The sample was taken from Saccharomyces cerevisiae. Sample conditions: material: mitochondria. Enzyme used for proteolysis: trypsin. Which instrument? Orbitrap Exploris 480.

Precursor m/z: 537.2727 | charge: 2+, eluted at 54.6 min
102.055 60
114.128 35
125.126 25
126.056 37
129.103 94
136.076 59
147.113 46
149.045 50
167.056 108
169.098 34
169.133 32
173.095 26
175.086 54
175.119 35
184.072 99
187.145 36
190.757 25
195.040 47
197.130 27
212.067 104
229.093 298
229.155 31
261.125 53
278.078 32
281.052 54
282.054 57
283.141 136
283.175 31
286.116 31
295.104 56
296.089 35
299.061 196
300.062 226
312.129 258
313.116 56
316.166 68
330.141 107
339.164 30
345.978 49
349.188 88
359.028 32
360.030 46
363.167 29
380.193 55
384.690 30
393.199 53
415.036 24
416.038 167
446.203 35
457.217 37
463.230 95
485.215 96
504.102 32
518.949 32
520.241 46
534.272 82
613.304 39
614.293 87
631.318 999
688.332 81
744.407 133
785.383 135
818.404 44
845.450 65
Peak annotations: 147.113 y1; 349.188 y2; 463.230 y3; 534.272 y4; 631.318 y5; 316.166 y5^2; 744.407 y6; 845.450 y7; 229.093 b2; 330.141 b3; 129.103 y1-H2O; 446.203 y3-NH3; 614.293 y5-NH3; 212.067 b2-NH3; 312.129 b3-H2O; 313.116 b3-NH3; 169.098 internal-PA; 283.141 internal-PAN; 485.215 internal-PANW(+15.99)
Suggested sequence: NNTIPANW(+15.99)K (probable)
Mods: oxidation on W8 | Chemical formula: C47H72N14O15 | Calculated mass: 1072.5302 Da | Error: +0.6 ppm | Species: Saccharomyces cerevisiae | Residues the ladder does not order: none